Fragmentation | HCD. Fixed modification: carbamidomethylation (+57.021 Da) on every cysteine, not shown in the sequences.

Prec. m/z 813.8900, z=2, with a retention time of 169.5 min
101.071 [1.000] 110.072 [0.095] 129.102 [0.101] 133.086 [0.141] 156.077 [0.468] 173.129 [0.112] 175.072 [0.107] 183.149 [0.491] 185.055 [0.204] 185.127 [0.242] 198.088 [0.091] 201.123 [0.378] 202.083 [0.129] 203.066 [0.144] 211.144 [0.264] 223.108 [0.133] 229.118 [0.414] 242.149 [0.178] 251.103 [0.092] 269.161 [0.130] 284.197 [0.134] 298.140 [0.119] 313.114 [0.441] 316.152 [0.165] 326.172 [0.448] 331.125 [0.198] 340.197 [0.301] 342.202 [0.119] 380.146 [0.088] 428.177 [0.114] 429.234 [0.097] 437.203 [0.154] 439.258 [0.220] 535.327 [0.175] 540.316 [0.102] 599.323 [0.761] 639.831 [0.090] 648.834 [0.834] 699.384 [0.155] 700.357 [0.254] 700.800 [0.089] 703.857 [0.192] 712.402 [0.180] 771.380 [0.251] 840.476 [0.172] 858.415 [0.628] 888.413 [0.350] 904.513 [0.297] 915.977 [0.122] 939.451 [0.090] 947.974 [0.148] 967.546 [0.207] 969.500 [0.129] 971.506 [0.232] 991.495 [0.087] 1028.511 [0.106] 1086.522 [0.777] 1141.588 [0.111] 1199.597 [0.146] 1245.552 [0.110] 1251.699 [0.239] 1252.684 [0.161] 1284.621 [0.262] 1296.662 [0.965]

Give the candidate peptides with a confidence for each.
DSQPIDLSACTVALH
Probability: 0.90
Other possibilities: none in contention

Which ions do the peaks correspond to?
- y1, 156.08
- y2, 269.16
- y3, 340.20
- y5, 540.32
- y7, 771.38
- y8, 858.42
- y9, 971.51
- y10, 1086.52
- y11, 1199.60
- y12, 1296.66
- y12²⁺, 648.83
- b2, 203.07
- b3, 331.13
- b4, 428.18
- y12-H2O²⁺, 639.83
- y13-H2O²⁺, 703.86
- b2-H2O, 185.06
- b3-H2O, 313.11
- a2, 175.07
- int(LS-CO), 173.13
- int(PI-CO), 183.15
- int(AL), 185.13
- int(LS), 201.12
- int(PI), 211.14
- int(ID), 229.12
- int(VAL), 284.20
- int(DLS-H2O), 298.14
- int(DLS), 316.15
- int(PID), 326.17
- int(IDL), 342.20
- int(IDLS), 429.23
- int(PIDL), 439.26
- immonium Q, 101.07
- immonium H, 110.07

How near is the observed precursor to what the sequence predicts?
The deviation from the calculated m/z of 813.8932 is -4.0 ppm.

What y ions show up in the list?
y1, y2, y3, y5, y7, y8, y9, y10, y11 and y12.